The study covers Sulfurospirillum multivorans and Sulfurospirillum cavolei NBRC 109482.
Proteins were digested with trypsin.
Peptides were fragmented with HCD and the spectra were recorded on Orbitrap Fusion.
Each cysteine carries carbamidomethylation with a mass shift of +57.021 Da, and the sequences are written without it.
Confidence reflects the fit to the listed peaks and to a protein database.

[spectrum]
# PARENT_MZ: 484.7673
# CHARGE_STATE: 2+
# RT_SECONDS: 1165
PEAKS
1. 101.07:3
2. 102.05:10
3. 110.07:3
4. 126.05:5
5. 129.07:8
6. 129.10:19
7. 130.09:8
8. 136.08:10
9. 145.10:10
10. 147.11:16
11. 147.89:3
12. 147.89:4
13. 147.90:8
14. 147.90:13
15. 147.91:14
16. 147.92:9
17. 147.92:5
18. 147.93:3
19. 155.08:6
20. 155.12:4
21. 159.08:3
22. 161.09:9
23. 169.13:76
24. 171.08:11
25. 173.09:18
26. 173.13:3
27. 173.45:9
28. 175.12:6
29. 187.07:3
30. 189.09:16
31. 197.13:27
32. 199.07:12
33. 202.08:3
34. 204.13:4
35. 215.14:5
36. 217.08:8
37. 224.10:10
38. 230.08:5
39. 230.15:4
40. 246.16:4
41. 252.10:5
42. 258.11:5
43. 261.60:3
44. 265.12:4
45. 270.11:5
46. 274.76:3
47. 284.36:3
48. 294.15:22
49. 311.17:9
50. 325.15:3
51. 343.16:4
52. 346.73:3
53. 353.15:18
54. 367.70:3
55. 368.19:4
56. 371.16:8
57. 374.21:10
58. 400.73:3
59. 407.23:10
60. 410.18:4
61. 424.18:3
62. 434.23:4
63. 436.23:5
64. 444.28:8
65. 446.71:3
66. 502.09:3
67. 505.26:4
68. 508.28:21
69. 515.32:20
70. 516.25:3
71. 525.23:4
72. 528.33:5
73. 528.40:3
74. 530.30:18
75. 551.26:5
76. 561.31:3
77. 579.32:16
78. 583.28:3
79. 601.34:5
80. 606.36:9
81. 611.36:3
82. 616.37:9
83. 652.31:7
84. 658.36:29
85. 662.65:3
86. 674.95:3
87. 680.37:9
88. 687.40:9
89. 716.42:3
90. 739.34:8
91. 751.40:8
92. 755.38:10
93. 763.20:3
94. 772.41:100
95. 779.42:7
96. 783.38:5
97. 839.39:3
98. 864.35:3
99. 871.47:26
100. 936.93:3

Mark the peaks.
[(175.12, "y1"), (374.21, "y3"), (530.30, "y5"), (601.34, "y6"), (658.36, "y7"), (772.41, "y8"), (871.47, "y9"), (197.13, "b2"), (311.17, "b3"), (368.19, "b4"), (755.38, "y8-NH3"), (294.15, "b3-NH3"), (169.13, "a2"), (101.07, "imm(Q)")]

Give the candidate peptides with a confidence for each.
* PVNGAGVAQR: 99%

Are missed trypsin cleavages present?
None.